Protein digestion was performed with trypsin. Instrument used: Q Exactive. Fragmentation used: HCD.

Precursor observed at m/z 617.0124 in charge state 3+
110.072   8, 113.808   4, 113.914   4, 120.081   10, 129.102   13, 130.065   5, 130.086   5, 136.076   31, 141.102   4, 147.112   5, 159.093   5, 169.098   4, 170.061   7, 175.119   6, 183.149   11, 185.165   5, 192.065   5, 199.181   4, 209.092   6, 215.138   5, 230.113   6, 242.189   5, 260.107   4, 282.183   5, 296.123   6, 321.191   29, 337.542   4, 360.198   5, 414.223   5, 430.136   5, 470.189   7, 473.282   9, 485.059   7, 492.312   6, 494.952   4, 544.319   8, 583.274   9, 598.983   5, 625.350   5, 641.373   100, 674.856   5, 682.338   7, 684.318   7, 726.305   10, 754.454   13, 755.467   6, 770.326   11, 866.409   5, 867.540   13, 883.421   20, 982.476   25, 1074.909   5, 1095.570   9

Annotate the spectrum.
int(PA-CO) at 141.102, int(PA) at 169.098, y1 at 175.119, int(LPA) at 282.183, y6²⁺ at 321.191, y3 at 360.198, int(PEQD) at 470.189, y4 at 473.282, y5 at 544.319, int(PEQDL) at 583.274, y6 at 641.373, int(PEQDLV) at 682.338, y7 at 754.454, b7 at 770.326, y8 at 867.540, b8 at 883.421, b9 at 982.476, b10 at 1095.570

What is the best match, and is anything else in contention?
#1 DGKPEQDLVILPALANR (99%)

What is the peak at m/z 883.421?
The peak at m/z 883.421 is b8: the first 8 residues (DGKPEQDL), charge 1+.